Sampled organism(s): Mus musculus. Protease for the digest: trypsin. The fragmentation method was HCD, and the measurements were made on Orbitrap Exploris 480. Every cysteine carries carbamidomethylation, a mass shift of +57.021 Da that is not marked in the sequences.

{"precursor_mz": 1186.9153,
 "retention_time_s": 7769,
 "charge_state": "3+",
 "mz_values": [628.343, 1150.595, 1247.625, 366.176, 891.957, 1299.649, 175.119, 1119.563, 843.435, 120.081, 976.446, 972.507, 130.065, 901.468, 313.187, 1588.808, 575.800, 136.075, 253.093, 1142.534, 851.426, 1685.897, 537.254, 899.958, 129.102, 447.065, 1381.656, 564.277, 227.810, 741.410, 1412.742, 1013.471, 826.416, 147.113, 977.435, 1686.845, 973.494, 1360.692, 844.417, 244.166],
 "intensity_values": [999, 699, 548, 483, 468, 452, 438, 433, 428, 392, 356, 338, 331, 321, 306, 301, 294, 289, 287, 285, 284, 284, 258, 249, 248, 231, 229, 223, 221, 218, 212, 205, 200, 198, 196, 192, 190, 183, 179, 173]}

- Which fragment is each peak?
  y1 = 175.119, y5 = 628.343, y7 = 901.468, y8 = 972.507, y9 = 1119.563, y10 = 1247.625, y11 = 1360.692, y13 = 1588.808, y14++ = 843.435, y15++ = 891.957, b2 = 253.093, b3 = 366.176, b5 = 564.277, b9 = 976.446, b10++ = 537.254, b12 = 1299.649, b13 = 1412.742, immonium F = 120.081

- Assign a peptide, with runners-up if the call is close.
  1) DHLPTPGEEPLILM[Oxidation]CGPPPMIQFACLPNLER, 0.90
2) DHLPTPGEEPLILMCGPPPM[Oxidation]IQFACLPNLER, 0.05
Same sequence; the site is what is uncertain.

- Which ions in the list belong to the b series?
  b2, b3, b5, b9, b10, b12 and b13.

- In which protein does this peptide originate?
  NADH-cytochrome b5 reductase 3 (Cyb5r3, Q9DCN2), residues 260 to 290.

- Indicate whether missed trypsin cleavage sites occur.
  No missed sites.